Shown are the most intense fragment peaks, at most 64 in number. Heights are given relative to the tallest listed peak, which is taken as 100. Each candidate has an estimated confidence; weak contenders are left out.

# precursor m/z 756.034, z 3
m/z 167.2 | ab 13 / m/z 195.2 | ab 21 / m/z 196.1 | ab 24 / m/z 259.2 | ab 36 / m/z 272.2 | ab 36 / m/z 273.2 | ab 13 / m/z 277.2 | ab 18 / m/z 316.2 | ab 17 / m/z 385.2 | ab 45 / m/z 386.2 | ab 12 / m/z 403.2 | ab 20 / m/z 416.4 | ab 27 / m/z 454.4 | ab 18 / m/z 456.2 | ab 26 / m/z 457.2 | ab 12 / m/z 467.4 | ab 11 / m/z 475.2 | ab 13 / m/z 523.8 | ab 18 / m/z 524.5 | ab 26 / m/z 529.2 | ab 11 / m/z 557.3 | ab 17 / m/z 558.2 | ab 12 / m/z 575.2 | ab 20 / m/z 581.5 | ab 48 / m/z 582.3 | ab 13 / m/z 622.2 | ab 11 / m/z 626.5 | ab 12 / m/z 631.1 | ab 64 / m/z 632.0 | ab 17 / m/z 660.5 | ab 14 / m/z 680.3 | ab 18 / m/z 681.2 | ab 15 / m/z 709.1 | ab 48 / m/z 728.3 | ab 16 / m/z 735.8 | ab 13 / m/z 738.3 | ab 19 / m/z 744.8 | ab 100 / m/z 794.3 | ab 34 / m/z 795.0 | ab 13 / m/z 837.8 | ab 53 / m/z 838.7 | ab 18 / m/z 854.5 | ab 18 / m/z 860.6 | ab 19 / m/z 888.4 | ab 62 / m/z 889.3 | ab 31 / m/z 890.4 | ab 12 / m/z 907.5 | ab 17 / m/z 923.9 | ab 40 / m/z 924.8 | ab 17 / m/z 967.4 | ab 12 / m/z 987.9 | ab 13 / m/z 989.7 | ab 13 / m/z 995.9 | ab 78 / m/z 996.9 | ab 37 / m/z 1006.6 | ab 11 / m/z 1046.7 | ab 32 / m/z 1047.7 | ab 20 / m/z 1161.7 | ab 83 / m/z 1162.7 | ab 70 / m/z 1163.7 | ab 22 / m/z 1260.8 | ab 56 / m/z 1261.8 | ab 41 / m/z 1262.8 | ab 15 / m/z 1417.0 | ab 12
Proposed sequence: EM(ox)GSATSVAGVVN(deam)GESLEDIRK [95%]
Modified residues: oxidation on M2 and deamidation on N13 | Calculated mass: 2265.0795 Da | Explained intensity: 63% | Backbone bonds with an ion: 16 of 21 | Protein: Protein HIRA (HIRA, P54198) | Protein positions: 422-443 | Protein's organism: Homo sapiens | Order taken from the database: E1-M2, S16-L17, E18-D19, I20-K22
Ion assignments: 744.8 (y14++), 1161.7 (y10), 995.9 (y20++), 1162.7 (y10 M+1), 631.1 (y11++), 888.4 (y17++), 1260.8 (y11), 837.8 (y16++), 581.5 (y10++), 709.1 (y13++), 1261.8 (y11 M+1), 923.9 (y18++), 259.2 (b2-H2O), 794.3 (y15++), 1046.7 (y9), 416.4 (y3), 1047.7 (y9 M+1), 403.2 (b4-H2O), 860.6 (y7), 454.4 (y12+++ or b10++), 277.2 (b2), 680.3 (b7), 907.5 (b10), 316.2 (b3-H2O), 660.5 (y5), 989.7 (y8), 967.4 (y19++), 1417.0 (y13), 622.2 (y11-H2O++), 1006.6 (b11)

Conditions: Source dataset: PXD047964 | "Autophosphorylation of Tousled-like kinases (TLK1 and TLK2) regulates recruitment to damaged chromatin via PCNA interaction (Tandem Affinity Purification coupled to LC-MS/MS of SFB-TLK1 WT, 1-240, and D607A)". This one is from Homo sapiens. Sample conditions: strain: HEK293T; material: cells; treatment: tandem affinity purification with SFB-TLK1 bait; extract: streptavidin and S-protein affinity purified complexes. The protein sample was treated with trypsin for digestion. Data acquired on Orbitrap Fusion Lumos. Low-resolution MS/MS; allow 0.5 m/z on fragment masses.